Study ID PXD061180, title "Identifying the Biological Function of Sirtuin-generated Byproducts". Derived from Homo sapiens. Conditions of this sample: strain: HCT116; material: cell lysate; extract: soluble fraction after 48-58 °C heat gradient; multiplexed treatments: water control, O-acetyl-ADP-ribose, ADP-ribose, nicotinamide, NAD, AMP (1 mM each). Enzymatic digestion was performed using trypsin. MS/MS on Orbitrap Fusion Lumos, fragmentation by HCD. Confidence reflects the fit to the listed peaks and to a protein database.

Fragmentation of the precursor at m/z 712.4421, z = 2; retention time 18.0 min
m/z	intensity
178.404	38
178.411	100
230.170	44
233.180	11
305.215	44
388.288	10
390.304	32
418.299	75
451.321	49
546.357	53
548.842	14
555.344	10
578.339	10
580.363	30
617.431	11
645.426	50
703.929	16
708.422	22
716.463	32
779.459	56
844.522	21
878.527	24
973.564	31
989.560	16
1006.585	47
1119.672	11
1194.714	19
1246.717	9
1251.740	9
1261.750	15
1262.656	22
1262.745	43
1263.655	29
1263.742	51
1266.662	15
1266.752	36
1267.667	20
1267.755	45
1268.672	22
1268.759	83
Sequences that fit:
  [TMTpro]-IQVAQEK[TMTpro] | almost certain
Elemental formula: C51[13C]14H112N12[15N]4O18 | Bond coverage: 6 of 6 | Species: Homo sapiens | Measured neutral mass: 1422.870 Da | Order not shown by the fragments: none
Assignments:
- 305.215: tag ion
- 390.304: a(1)
- 418.299: b(1)
- 451.321: y(1)
- 546.357: b(2)
- 580.363: y(2)
- 617.431: a(3)
- 645.426: b(3)
- 703.929: precursor-NH3^2
- 708.422: y(3)
- 716.463: b(4)
- 779.459: y(4)
- 844.522: b(5)
- 878.527: y(5)
- 973.564: b(6)
- 989.560: y(6)-NH3
- 1006.585: y(6)